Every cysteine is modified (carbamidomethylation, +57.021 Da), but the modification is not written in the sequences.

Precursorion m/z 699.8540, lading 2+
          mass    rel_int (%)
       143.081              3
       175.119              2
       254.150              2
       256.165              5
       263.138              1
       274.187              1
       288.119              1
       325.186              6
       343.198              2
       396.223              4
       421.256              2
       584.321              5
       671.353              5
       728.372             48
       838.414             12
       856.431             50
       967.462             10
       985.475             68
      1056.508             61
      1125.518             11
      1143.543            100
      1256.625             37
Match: (carb)-VLSAEQGSYFVR (prob. 85%)
PTMs: carbamylation on the N-terminus
Elemental formula: C62H95N17O20
Precursor error: -0.3 ppm
Bond coverage: 11 of 11
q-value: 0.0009
From protein: Perilipin-4 (PLIN4, Q96Q06)
Observed mass: 1397.693 Da
Order not shown by the fragments: none
Peak identities: 175.119 y_1 +R, 274.187 y_2 +V, 421.256 y_3 +F, 584.321 y_4 +Y, 671.353 y_5 +S, 728.372 y_6 +G, 856.431 y_7 +Q, 985.475 y_8 +E, 1056.508 y_9 +A, 1143.543 y_10 +S, 1256.625 y_11 +L, 143.081 b_1 +(carb)-V, 256.165 b_2 +L, 343.198 b_3 +S, 1125.518 b_10, 838.414 y_7-H2O, 967.462 y_8-H2O, 325.186 b_3-H2O, 396.223 b_4-H2O, 288.119 SAE internal

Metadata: The sample under study is from Homo sapiens. Experimental condition: clinical group: ovarian cancer metastasis; extract: ECM enrichment, urea solubilization, trypsin digest. Protein digestion was performed with trypsin. Spectra from Q Exactive.